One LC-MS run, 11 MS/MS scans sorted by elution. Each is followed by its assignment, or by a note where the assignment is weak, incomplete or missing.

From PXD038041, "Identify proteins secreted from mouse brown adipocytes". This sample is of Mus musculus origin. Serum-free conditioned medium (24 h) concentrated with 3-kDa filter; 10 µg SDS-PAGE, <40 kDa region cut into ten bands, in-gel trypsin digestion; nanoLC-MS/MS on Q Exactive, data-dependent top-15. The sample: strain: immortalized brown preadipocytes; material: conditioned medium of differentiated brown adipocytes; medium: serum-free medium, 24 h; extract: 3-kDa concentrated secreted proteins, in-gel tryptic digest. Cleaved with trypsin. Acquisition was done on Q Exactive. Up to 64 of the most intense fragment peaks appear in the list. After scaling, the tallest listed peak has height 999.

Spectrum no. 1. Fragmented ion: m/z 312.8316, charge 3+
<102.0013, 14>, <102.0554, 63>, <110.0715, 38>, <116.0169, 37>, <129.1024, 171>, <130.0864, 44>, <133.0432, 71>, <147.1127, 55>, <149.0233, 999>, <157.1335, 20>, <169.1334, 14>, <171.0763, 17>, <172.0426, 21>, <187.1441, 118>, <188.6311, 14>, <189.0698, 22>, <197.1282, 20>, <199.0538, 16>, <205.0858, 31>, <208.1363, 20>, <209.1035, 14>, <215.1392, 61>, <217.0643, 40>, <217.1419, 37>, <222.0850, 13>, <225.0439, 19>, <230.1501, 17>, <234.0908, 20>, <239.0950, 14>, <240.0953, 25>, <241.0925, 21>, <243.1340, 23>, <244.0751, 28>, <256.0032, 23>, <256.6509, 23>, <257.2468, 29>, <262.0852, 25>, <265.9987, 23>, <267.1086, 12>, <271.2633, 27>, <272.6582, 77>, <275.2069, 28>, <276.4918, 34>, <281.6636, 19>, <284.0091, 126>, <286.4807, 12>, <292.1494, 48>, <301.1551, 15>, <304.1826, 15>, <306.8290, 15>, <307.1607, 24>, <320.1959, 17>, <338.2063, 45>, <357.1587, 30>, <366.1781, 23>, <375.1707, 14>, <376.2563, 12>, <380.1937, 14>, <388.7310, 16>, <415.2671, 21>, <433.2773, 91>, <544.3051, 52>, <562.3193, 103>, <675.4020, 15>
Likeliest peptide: C(+57.02)TLEGTKK 0.99
Theoretical neutral mass: 935.4746 Da | Precursor mass error: -1.8 ppm | Intensity explained: 34% | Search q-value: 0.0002
What each peak is:
147.1127,y1
275.2069,y2
376.2563,y3
188.6311,y3++
433.2773,y4
217.1419,y4++
562.3193,y5
281.6636,y5++
675.4020,y6
338.2063,y6++
388.7310,y7++
262.0852,b2
375.1707,b3
129.1024,y1-H2O
130.0864,y1-NH3
415.2671,y4-H2O
208.1363,y4-H2O++
544.3051,y5-H2O
272.6582,y5-H2O++
244.0751,b2-H2O
357.1587,b3-H2O
133.0432,a1
234.0908,a2
306.8290,precursor-H2O+++
102.0554,imm. E

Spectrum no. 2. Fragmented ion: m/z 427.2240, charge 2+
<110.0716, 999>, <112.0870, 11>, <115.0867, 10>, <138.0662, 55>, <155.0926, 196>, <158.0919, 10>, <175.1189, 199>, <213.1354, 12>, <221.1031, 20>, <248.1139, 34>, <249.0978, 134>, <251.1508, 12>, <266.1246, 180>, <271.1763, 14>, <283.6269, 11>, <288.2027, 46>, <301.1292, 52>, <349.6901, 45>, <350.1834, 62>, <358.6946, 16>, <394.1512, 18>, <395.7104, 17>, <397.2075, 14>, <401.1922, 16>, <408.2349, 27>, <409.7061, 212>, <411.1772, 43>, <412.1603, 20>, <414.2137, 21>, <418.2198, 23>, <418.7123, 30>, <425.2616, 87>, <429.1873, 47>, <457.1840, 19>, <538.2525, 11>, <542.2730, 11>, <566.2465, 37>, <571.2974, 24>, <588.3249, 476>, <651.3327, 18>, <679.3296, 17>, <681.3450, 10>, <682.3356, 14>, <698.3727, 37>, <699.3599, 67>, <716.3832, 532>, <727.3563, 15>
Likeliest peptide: HGANWLR 0.45; alternatively HGNAWLR 0.20; alternatively none of these 0.35
What each peak is, assuming the first:
175.1189,y1
288.2027,y2
588.3249,y4
716.3832,y6
358.6946,y6++
266.1246,b3
566.2465,b5
283.6269,b5++
679.3296,b6
158.0919,y1-NH3
271.1763,y2-NH3
571.2974,y4-NH3
699.3599,y6-NH3
350.1834,y6-NH3++
248.1139,b3-H2O
538.2525,a5
651.3327,a6
418.2198,precursor-H2O++
418.7123,precursor-NH3++
301.1292,NW internal
414.2137,NWL internal
429.1873,GANW internal
110.0716,imm. H
112.0870,imm. R-NH3

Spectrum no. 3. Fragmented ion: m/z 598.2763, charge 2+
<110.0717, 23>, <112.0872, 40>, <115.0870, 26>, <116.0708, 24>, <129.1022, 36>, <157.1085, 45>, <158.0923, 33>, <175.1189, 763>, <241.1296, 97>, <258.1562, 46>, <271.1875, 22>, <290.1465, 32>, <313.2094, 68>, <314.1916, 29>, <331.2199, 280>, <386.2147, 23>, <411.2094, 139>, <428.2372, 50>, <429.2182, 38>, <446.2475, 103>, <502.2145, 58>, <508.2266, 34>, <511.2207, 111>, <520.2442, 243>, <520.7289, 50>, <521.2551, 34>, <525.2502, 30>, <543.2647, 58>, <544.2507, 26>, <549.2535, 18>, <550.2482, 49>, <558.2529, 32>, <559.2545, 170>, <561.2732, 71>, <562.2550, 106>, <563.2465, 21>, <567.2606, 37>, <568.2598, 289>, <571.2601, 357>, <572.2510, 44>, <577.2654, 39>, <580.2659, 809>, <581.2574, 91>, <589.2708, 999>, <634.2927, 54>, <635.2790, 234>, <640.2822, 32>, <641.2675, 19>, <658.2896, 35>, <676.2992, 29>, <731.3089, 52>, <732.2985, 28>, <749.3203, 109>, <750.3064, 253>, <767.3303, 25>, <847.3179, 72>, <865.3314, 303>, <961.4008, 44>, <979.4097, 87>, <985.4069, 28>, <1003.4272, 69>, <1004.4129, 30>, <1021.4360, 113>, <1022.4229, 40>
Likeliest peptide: TRFDDDDRR 0.99
Theoretical neutral mass: 1194.5378 Da | Precursor mass error: +0.2 ppm | Intensity explained: 56% | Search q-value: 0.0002
What each peak is:
175.1189,y1
331.2199,y2
446.2475,y3
561.2732,y4
676.2992,y5
258.1562,b2
635.2790,b5
750.3064,b6
865.3314,b7
1021.4360,b8
511.2207,b8++
157.1085,y1-H2O
158.0923,y1-NH3
313.2094,y2-H2O
314.1916,y2-NH3
428.2372,y3-H2O
429.2182,y3-NH3
543.2647,y4-H2O
544.2507,y4-NH3
658.2896,y5-H2O
241.1296,b2-NH3
732.2985,b6-H2O
847.3179,b7-H2O
1003.4272,b8-H2O
1004.4129,b8-NH3
502.2145,b8-H2O++
589.2708,precursor-H2O++
112.0872,imm. R-NH3

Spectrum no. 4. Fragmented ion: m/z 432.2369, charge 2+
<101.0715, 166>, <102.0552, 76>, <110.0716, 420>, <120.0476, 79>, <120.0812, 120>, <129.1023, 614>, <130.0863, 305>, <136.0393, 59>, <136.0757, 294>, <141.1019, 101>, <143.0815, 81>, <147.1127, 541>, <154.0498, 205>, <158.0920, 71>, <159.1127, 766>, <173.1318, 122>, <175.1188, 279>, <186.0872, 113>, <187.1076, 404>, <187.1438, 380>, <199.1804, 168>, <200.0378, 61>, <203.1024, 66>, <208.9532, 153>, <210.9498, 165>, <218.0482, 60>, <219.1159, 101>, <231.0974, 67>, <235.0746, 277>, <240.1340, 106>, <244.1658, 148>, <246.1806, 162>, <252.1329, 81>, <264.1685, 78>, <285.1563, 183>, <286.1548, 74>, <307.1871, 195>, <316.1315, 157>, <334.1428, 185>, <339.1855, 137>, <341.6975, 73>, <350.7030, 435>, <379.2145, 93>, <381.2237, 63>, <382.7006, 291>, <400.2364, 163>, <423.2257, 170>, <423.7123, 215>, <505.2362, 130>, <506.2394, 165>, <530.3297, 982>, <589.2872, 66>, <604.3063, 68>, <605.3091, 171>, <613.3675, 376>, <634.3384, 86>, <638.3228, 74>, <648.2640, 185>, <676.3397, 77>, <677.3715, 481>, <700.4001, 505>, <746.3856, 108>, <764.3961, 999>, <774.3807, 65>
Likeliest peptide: VSM(+15.99)VGQVK 0.99
Theoretical neutral mass: 862.4582 Da | Precursor mass error: +1.2 ppm | Intensity explained: 59% | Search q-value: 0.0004
What each peak is:
147.1127,y1
246.1806,y2
530.3297,y5
339.1855,y6++
764.3961,y7
382.7006,y7++
187.1076,b2
334.1428,b3
129.1023,y1-H2O
130.0863,y1-NH3
613.3675,y6-CH4SO
307.1871,y6-CH4SO++
700.4001,y7-CH4SO
746.3856,y7-H2O
350.7030,y7-CH4SO++
316.1315,b3-H2O
159.1127,a2
400.2364,precursor-CH4SO++
158.0920,GQ-CO internal
186.0872,GQ internal
235.0746,SM(+15.99) internal
285.1563,VGQ internal
101.0715,imm. Q

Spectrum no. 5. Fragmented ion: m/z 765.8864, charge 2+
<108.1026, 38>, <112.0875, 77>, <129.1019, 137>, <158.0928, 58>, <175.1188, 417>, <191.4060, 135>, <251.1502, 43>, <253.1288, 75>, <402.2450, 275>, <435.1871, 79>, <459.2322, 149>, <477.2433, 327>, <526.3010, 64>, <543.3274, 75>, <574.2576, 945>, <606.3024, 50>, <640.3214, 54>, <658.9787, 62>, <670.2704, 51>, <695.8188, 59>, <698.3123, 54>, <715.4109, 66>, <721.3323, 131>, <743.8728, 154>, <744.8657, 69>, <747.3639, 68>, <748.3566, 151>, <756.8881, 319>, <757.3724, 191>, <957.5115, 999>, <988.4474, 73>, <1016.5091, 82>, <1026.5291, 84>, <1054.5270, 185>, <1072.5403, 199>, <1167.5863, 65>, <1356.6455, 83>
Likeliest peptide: GGTSRDGGQTAPASIR 0.90
Theoretical neutral mass: 1529.7546 Da | Precursor mass error: +2.4 ppm | Intensity explained: 63% | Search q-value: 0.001
What each peak is:
175.1188,y1
543.3274,y5
715.4109,y7
957.5115,y10
1072.5403,y11
459.2322,b5
574.2576,b6
988.4474,b11
1356.6455,b15
158.0928,y1-NH3
526.3010,y5-NH3
1054.5270,y11-H2O
756.8881,precursor-H2O++
757.3724,precursor-NH3++
112.0875,imm. R-NH3

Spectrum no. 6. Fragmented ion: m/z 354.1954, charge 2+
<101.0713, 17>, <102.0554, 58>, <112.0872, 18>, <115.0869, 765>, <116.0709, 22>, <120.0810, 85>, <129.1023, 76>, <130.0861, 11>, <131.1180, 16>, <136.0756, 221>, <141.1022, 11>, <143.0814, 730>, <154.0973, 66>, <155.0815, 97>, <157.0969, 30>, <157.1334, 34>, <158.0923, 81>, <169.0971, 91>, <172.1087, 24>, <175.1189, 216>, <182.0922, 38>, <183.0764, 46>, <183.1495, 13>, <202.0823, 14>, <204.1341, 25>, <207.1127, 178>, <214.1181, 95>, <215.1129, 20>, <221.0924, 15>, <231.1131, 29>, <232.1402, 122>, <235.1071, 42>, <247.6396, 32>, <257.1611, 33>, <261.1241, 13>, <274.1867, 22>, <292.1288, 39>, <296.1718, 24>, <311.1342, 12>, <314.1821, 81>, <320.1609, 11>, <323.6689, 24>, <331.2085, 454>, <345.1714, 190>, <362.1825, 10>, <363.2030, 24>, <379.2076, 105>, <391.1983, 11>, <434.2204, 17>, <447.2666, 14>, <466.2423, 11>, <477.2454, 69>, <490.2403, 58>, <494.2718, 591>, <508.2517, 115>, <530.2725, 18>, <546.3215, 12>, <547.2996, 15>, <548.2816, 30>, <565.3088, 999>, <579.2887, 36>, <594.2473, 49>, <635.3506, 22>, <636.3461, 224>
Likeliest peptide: AAAYGVR 0.99
Theoretical neutral mass: 706.3762 Da | Precursor mass error: +0.0 ppm | Intensity explained: 76% | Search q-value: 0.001
What each peak is:
175.1189,y1
274.1867,y2
331.2085,y3
494.2718,y4
247.6396,y4++
565.3088,y5
636.3461,y6
143.0814,b2
214.1181,b3
158.0923,y1-NH3
257.1611,y2-NH3
314.1821,y3-NH3
477.2454,y4-NH3
548.2816,y5-NH3
115.0869,a2
129.1023,GV-CO internal
157.0969,GV internal
207.1127,AY-CO internal
221.0924,YG internal
235.1071,AY internal
292.1288,AYG internal
320.1609,YGV internal
391.1983,AYGV internal
112.0872,imm. R-NH3
136.0756,imm. Y

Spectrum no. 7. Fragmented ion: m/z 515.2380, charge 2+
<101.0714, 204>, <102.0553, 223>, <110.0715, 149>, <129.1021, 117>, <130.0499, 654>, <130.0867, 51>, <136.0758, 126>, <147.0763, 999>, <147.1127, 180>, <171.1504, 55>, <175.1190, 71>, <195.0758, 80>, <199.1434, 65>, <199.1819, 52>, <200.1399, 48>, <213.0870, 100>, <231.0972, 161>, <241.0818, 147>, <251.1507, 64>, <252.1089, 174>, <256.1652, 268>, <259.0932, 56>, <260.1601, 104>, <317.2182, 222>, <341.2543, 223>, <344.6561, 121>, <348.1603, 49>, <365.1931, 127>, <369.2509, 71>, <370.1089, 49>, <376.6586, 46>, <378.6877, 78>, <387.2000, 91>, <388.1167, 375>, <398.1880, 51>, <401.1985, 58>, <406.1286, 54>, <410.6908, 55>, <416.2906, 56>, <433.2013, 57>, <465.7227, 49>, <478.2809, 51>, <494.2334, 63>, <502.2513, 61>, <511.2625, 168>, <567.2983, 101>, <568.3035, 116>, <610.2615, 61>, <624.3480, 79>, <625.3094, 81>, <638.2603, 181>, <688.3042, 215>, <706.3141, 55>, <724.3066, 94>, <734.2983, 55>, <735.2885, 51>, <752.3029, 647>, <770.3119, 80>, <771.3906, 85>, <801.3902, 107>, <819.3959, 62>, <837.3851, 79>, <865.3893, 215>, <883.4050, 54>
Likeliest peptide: EEM(+15.99)IHNLQ 0.99
Theoretical neutral mass: 1028.4597 Da | Precursor mass error: +1.7 ppm | Intensity explained: 62% | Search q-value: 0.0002
What each peak is:
147.0763,y1
260.1601,y2
511.2625,y4
624.3480,y5
771.3906,y6
259.0932,b2
406.1286,b3
770.3119,b6
883.4050,b7
130.0499,y1-NH3
494.2334,y4-NH3
241.0818,b2-H2O
388.1167,b3-H2O
638.2603,b5-H2O
706.3141,b6-CH4SO
752.3029,b6-H2O
376.6586,b6-H2O++
819.3959,b7-CH4SO
865.3893,b7-H2O
433.2013,b7-H2O++
102.0553,a1
231.0972,a2
251.1507,IH internal
252.1089,HN internal
365.1931,IHN internal
398.1880,M(+15.99)IH internal
478.2809,IHNL internal
101.0714,imm. Q
110.0715,imm. H

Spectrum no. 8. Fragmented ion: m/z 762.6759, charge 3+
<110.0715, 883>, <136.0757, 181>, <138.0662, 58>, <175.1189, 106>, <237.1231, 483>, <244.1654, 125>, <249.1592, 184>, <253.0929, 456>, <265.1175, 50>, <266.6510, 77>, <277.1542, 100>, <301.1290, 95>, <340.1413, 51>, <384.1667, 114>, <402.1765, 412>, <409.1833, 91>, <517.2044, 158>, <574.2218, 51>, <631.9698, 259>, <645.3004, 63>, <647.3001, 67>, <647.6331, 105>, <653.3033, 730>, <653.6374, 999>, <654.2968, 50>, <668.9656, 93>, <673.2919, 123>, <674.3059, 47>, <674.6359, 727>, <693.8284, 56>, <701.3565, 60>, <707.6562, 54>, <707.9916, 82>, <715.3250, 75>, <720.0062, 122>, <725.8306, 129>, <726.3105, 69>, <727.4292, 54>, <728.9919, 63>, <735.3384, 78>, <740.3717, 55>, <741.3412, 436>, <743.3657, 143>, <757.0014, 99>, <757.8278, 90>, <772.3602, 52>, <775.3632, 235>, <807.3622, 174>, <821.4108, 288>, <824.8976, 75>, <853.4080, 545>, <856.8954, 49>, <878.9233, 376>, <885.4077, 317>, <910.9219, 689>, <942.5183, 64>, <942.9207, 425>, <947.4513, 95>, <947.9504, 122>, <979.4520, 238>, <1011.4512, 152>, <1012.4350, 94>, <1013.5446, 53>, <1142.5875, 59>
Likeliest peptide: TYHDGVVTINM(+15.99)M(+15.99)C(+57.02)AESNRR 0.90
Theoretical neutral mass: 2284.9987 Da | Precursor mass error: +3.1 ppm | Intensity explained: 57% | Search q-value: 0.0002
What each peak is:
175.1189,y1
266.6510,y4++
757.8278,y12++
807.3622,y13++
856.8954,y14++
885.4077,y15++
942.9207,y16++
1011.4512,y17++
674.6359,y17+++
728.9919,y18+++
265.1175,b2
402.1765,b3
517.2044,b4
574.2218,b5
673.2919,b6
772.3602,b7
725.8306,y12-CH4SO++
775.3632,y13-CH4SO++
824.8976,y14-CH4SO++
853.4080,y15-CH4SO++
910.9219,y16-CH4SO++
979.4520,y17-CH4SO++
384.1667,b3-H2O
237.1231,a2
645.3004,a6
741.3412,precursor-CH4SO+++
757.0014,precursor-NH3+++
409.1833,HDGV internal
110.0715,imm. H
136.0757,imm. Y

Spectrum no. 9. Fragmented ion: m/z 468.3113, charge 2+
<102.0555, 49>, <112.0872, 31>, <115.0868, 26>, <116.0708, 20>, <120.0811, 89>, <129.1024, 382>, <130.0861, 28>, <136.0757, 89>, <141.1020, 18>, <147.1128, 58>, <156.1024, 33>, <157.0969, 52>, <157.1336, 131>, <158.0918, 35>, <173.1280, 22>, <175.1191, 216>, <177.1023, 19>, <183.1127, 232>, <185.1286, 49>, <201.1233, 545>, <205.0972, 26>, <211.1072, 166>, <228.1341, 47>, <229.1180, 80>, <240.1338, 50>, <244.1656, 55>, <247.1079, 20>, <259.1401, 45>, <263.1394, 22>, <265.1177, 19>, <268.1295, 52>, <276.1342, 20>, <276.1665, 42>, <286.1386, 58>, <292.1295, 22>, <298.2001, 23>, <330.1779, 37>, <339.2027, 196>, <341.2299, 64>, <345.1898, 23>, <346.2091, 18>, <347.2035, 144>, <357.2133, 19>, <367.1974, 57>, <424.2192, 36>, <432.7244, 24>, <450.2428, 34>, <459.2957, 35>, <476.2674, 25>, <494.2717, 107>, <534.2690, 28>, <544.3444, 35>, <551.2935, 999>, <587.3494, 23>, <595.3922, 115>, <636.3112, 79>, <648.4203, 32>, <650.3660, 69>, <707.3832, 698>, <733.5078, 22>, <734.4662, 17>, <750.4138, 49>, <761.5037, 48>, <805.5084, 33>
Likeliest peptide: LARPPLLR 0.90
Theoretical neutral mass: 934.6076 Da | Precursor mass error: +0.5 ppm | Intensity explained: 14% | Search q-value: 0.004
What each peak is:
175.1191,y1
595.3922,y5
298.2001,y5++
185.1286,b2
341.2299,b3
648.4203,b6
761.5037,b7
158.0918,y1-NH3
734.4662,y6-NH3
805.5084,y7-NH3
157.1336,a2
733.5078,a7
112.0872,imm. R-NH3

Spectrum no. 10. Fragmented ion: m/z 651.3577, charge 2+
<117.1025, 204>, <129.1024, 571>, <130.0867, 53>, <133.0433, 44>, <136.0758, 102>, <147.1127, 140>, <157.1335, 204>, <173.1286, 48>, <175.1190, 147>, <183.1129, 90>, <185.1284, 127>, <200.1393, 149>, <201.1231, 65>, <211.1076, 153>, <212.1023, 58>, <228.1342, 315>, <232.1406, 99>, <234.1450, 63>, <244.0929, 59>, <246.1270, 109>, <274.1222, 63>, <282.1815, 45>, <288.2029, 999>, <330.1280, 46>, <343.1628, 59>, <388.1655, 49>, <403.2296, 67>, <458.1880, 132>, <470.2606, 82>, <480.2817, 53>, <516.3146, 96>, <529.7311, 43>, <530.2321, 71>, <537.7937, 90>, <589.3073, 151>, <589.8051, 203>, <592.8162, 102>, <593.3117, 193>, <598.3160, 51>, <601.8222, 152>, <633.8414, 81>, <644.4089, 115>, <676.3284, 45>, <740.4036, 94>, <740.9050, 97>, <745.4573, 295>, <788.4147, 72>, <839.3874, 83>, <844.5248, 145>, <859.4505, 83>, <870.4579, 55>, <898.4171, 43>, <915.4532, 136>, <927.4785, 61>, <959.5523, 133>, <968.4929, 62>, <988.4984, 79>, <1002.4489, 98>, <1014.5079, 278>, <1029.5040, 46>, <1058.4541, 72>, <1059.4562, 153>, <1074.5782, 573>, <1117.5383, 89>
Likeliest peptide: VQDDVTKLDLR 0.99
Theoretical neutral mass: 1300.6987 Da | Precursor mass error: +1.7 ppm | Intensity explained: 53% | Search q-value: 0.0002
What each peak is:
175.1190,y1
288.2029,y2
403.2296,y3
516.3146,y4
644.4089,y5
745.4573,y6
844.5248,y7
959.5523,y8
480.2817,y8++
1074.5782,y9
537.7937,y9++
601.8222,y10++
228.1342,b2
343.1628,b3
458.1880,b4
1014.5079,b9
592.8162,y10-H2O++
593.3117,y10-NH3++
211.1076,b2-NH3
200.1393,a2
173.1286,VT-CO internal
183.1129,VT-H2O internal
201.1231,VT internal
244.0929,QD internal
330.1280,DDV internal

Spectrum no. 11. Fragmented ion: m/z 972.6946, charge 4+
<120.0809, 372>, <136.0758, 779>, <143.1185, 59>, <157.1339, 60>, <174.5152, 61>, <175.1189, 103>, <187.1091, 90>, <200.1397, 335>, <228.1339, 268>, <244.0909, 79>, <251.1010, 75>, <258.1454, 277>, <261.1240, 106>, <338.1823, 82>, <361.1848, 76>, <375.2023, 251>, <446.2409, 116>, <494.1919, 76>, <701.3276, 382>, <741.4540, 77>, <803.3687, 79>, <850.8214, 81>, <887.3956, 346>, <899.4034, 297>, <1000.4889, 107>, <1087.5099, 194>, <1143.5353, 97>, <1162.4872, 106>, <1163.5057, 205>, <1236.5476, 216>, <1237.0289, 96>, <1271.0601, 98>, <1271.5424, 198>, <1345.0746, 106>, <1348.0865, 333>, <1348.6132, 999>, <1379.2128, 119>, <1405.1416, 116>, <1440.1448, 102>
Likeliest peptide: YSNEDTLSVALPYFWEHFDKDGWSLWYAEYR 0.90
Theoretical neutral mass: 3886.7580 Da | Precursor mass error: -2.2 ppm | Intensity explained: 47% | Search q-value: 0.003
What each peak is:
175.1189,y1
338.1823,y2
701.3276,y5
887.3956,y6
1000.4889,y7
1087.5099,y8
1348.0865,y20++
1440.1448,y22++
251.1010,b2
494.1919,b4
261.1240,y4-NH3++
1271.0601,b21-NH3++
187.1091,SV internal
244.0909,NE internal
258.1454,SVA internal
120.0809,imm. F
136.0758,imm. Y